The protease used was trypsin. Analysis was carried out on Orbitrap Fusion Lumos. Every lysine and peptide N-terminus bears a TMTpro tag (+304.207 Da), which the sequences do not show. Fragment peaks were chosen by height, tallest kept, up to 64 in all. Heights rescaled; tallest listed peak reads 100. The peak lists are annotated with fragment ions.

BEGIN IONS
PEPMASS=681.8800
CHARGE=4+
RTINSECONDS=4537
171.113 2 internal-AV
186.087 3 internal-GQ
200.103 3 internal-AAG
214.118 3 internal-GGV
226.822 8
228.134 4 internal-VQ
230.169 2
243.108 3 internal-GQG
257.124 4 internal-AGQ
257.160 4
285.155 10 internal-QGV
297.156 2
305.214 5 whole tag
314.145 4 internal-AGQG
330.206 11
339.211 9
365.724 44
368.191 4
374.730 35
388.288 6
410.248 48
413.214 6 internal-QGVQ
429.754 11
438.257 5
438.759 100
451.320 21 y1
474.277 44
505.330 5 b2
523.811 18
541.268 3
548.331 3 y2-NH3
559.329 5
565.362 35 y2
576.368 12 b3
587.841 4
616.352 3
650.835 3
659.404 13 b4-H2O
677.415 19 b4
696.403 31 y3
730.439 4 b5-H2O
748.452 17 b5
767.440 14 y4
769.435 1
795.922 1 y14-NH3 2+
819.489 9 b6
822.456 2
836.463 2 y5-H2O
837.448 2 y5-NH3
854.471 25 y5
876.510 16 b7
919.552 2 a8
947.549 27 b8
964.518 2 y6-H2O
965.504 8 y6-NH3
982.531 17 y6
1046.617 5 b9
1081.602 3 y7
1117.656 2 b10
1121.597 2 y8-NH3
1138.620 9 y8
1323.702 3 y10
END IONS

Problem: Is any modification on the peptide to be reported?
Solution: None.

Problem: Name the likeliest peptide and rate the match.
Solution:
1) SLATAAGAVAGGVAGQGVQSAMNK - near certain, 99%